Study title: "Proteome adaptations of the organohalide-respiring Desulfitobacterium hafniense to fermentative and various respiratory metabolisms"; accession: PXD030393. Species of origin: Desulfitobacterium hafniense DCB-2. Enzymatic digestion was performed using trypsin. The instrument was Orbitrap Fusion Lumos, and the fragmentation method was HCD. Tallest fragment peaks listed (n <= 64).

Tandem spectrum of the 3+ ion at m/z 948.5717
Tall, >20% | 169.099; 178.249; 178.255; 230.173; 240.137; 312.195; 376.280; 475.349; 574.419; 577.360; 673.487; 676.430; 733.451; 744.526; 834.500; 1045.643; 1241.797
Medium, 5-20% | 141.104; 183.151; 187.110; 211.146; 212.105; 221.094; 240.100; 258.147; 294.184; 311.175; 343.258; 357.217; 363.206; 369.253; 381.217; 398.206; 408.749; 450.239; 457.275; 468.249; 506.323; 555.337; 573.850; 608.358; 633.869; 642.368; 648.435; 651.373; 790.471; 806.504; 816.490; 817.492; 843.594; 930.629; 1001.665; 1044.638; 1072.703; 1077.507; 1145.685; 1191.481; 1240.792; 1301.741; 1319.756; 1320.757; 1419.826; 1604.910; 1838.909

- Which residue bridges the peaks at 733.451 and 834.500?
  They sit 101.049 apart, and that matches threonine (T) (residue mass 101.048).

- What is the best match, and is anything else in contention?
  [+229.1629]-LYAVGTPLTSSVANPAAASVAVVVK[+229.1629] (firm)

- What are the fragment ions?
  141.104 int(PA-CO)
169.099 int(PA)
183.151 int(PL-CO)
187.110 int(SV)
211.146 int(PL)
212.105 int(NP)
230.173 whole tag
240.137 int(PAA)
258.147 int(VGT)
294.184 int(TPL-H2O)
311.175 int(PAAA)
312.195 int(TPL)
343.258 b1
357.217 int(SVAV)
369.253 int(VAVV)
376.280 y1
398.206 int(PAAAS)
475.349 y2
506.323 b2
574.419 y3
577.360 b3
648.435 a4
673.487 y4
676.430 b4
733.451 b5
744.526 y5
806.504 a6
816.490 b6-H2O
834.500 b6
843.594 y6
930.629 y7
1001.665 y8
1044.638 b8
1045.643 b8+i
1072.703 y9
1145.685 b9
1240.792 y11
1241.797 y11+i
1301.741 b11-H2O
1319.756 b11
1320.757 b11+i

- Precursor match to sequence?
  The m/z calculates to 948.5597, so the error is +12.6 ppm.

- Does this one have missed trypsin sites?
  None.

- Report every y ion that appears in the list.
  y1, y2, y3, y4, y5, y6, y7, y8, y9 and y11.